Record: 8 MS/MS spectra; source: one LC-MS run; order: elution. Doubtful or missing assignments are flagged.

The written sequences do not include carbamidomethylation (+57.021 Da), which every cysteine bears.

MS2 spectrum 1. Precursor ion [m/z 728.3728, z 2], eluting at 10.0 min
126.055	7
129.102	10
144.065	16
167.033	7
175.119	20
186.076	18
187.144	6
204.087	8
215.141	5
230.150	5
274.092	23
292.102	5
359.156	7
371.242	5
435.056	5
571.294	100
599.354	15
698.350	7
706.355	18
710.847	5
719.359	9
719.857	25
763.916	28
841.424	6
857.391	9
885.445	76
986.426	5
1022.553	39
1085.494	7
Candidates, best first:
- TLRVQ[Deamidated]GNDHSATR, confident, 99%
Mass error: +5.8 ppm
Intensity explained: 57%
Interpreted peaks: 175.119 = y1+; 187.144 = a2+; 215.141 = b2+; 371.242 = b3+; 571.294 = y5+; 599.354 = b5+; 719.359 = precursor-H2O++; 719.857 = precursor-NH3++; 857.391 = y8+; 885.445 = b8+; 986.426 = y9+; 1085.494 = y10+

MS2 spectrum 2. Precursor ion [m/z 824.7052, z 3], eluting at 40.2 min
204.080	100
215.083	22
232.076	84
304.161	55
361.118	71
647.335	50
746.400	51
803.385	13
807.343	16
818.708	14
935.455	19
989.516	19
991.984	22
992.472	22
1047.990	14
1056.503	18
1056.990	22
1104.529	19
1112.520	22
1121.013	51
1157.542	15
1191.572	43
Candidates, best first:
- CAEENCFIQ[Deamidated]KSDDKVTLEER, tentative, 50%
- CAEEN[Deamidated]CFIQKSDDKVTLEER, tentative, 40%
Too few site-determining ions to place the modification firmly.
Interpreted peaks (top candidate): 204.080 = a2+; 232.076 = b2+; 304.161 = y2+; 361.118 = b3+; 647.335 = y5+; 746.400 = y6+; 818.708 = precursor-H2O+++; 989.516 = y8+; 991.984 = y16++; 1047.990 = y17-NH3++; 1056.503 = y17++; 1112.520 = y18-NH3++; 1121.013 = y18++; 1191.572 = y10+

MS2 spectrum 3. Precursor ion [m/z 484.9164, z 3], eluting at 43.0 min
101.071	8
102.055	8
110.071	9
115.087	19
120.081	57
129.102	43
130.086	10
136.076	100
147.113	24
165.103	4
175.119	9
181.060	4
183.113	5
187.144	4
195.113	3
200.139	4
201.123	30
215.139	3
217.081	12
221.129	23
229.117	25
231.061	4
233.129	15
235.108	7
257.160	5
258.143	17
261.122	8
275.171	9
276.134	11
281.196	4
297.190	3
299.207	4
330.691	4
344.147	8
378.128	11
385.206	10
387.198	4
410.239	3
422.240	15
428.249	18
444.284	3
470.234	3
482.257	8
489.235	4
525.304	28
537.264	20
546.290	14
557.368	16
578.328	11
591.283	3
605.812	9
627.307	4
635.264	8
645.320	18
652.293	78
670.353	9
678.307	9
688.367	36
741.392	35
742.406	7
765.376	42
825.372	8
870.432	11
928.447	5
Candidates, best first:
- AKVQ[Deamidated]PYLDDFQK, confident, 99%
Mass error: -1.6 ppm
Intensity explained: 70%
Interpreted peaks: 101.071 = immonium Q; 120.081 = immonium F; 129.102 = y1-H2O+; 130.086 = y1-NH3+; 136.076 = immonium Y; 147.113 = y1+; 183.113 = b2-NH3+; 200.139 = b2+; 201.123 = VQ[Deamidated]-CO internal; 229.117 = VQ[Deamidated] internal; 231.061 = DD internal; 233.129 = PY-CO internal; 257.160 = y2-H2O+; 258.143 = y2-NH3+; 261.122 = PY internal; 275.171 = y2+; 276.134 = FQ internal; 281.196 = b3-H2O+; 299.207 = b3+; 344.147 = LDD internal; 378.128 = DDF internal; 410.239 = b4-H2O+; 422.240 = y3+; 428.249 = b4+; 489.235 = VQ[Deamidated]PY internal; 525.304 = b5+; 537.264 = y4+; 627.307 = y10++; 635.264 = y5-NH3+; 652.293 = y5+; 670.353 = b6-H2O+; 688.367 = b6+; 765.376 = y6+; 928.447 = y7+

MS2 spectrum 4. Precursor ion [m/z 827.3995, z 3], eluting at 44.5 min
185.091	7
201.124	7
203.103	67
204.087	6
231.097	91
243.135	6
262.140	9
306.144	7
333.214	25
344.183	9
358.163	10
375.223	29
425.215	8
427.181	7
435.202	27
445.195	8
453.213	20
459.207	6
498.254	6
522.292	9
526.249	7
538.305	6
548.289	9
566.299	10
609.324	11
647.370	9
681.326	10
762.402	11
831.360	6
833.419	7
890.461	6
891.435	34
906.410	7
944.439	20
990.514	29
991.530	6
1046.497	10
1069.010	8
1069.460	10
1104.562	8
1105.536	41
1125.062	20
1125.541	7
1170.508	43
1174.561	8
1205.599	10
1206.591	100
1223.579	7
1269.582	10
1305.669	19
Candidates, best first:
- TEIDKPSQM[Oxidation]QVTDVQ[Deamidated]DNSISVK isolated at M+1, fairly confident, 90%
Intensity explained: 61%
Interpreted peaks: 185.091 = PS internal; 201.124 = VT internal; 203.103 = a2+; 231.097 = b2+; 243.135 = EI internal; 333.214 = y3+; 344.183 = b3+; 358.163 = EID internal; 445.195 = TDVQ[Deamidated] internal; 459.207 = b4+; 647.370 = y6+; 762.402 = y7+; 891.435 = y8+; 990.514 = y9+; 1046.497 = b9+; 1105.536 = y10+; 1125.062 = y20++; 1174.561 = b10+; 1206.591 = y11+; 1305.669 = y12+

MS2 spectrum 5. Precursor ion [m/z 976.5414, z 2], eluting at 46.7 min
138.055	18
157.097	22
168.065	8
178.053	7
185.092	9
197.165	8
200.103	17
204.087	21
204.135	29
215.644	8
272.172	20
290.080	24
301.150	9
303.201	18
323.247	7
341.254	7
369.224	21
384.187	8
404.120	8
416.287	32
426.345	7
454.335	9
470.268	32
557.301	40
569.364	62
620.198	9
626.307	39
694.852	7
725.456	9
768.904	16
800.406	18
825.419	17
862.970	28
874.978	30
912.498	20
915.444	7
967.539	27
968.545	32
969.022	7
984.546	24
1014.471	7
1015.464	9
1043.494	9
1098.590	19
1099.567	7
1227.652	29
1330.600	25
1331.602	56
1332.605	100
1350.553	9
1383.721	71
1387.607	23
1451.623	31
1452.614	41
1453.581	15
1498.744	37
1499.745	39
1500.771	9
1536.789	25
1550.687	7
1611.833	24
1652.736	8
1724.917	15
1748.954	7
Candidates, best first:
- KVLLDGVQ[Deamidated]NPRAEDLVGK, fairly confident, 90%
- KVLLDGVQN[Deamidated]PRAEDLVGK, doubtful, 10%
Too few site-determining ions to place the modification firmly.
Mass error: -2.9 ppm
Intensity explained: 45%
Interpreted peaks (top candidate): 157.097 = GV internal; 204.135 = y2+; 303.201 = y3+; 323.247 = b3-H2O+; 341.254 = b3+; 416.287 = y4+; 426.345 = a4+; 454.335 = b4+; 569.364 = b5+; 725.456 = b7+; 768.904 = b14++; 862.970 = y16++; 874.978 = b16++; 912.498 = y17++; 967.539 = precursor-H2O++; 968.545 = b9+; 984.546 = y9+; 1098.590 = y10+; 1383.721 = y13+; 1498.744 = y14+; 1499.745 = y14+ 13C; 1536.789 = b14+; 1611.833 = y15+; 1724.917 = y16+; 1748.954 = b16+

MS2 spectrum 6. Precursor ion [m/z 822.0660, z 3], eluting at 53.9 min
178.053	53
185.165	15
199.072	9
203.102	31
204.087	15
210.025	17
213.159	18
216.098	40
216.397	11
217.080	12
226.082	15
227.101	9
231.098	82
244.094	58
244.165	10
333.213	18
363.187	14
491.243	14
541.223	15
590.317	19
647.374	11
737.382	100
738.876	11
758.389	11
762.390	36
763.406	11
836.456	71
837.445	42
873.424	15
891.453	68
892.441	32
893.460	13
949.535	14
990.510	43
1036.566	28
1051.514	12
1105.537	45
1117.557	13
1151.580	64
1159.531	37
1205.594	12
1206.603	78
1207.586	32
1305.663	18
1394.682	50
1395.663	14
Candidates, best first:
- TEIDKPSQMQ[Deamidated]VTDVQ[Deamidated]DNSISVK, tentative, 45%
- TEIDKPSQ[Deamidated]MQVTDVQ[Deamidated]DNSISVK, tentative, 40%
Too few site-determining ions to place the modification firmly.
Interpreted peaks (top candidate): 203.102 = a2+; 231.098 = b2+; 333.213 = y3+; 647.374 = y6+; 762.390 = y7+; 873.424 = y8-H2O+; 891.453 = y8+; 990.510 = y9+; 1105.537 = y10+; 1117.557 = y20++; 1159.531 = b10+; 1206.603 = y11+; 1305.663 = y12+

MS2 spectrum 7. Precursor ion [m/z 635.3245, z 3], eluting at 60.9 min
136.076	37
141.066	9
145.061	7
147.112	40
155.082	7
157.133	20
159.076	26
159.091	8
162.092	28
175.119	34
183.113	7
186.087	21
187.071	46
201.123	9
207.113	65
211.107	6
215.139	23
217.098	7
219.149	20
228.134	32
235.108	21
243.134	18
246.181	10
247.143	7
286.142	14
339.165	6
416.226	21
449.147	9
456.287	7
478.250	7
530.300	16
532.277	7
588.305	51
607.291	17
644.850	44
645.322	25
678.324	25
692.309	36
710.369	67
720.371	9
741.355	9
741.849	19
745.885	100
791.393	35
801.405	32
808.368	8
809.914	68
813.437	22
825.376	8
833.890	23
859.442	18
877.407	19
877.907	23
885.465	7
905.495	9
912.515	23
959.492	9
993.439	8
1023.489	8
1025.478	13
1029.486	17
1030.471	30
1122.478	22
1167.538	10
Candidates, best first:
- GEVQAMLGQ[Deamidated]STEELRVR, leaning, 80%
Interpreted peaks: 159.076 = a2+; 175.119 = y1+; 187.071 = b2+; 286.142 = b3+; 588.305 = y10++; 644.850 = y11++; 710.369 = y12++; 745.885 = y13++; 801.405 = y14-NH3++; 809.914 = y14++; 859.442 = y15++; 885.465 = y7-NH3+

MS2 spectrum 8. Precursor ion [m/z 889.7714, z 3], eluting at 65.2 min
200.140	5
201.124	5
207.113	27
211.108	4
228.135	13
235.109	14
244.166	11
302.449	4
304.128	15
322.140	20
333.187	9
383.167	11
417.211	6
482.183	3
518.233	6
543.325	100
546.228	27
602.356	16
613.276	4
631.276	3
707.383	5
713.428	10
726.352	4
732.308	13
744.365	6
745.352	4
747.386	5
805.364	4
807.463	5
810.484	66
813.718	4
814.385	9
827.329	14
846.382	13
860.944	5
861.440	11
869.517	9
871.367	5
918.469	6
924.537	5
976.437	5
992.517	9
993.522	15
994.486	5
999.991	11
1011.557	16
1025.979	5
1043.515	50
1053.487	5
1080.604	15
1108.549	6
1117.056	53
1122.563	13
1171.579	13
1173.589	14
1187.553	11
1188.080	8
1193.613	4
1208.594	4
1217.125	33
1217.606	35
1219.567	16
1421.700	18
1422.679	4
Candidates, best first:
- AYSLFSYNTQ[Deamidated]GRDNELLVYKER, doubtful, 35%
- AYSLFSYNTQGRDN[Deamidated]ELLVYKER, doubtful, 30%
- AYSLFSYN[Deamidated]TQGRDNELLVYKER, doubtful, 15%
Too few site-determining ions to place the modification firmly.
Interpreted peaks (top candidate): 207.113 = a2+; 235.109 = b2+; 304.128 = b3-H2O+; 322.140 = b3+; 417.211 = b4-H2O+; 807.463 = y6+; 814.385 = b7-H2O+; 861.440 = y14++; 918.469 = y15++; 999.991 = y16++; 1043.515 = y17++; 1108.549 = y18-NH3++; 1117.056 = y18++; 1173.589 = y19++; 1208.594 = y20-NH3++; 1217.125 = y20++

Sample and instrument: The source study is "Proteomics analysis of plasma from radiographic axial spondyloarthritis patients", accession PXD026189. Sampled organism(s): Homo sapiens. Experimental condition: material: depleted plasma; treatment: adalimumab; clinical group: axial spondyloarthritis, responder. Proteins were subjected to digestion with trypsin. What were the spectra measured on? Q Exactive HF.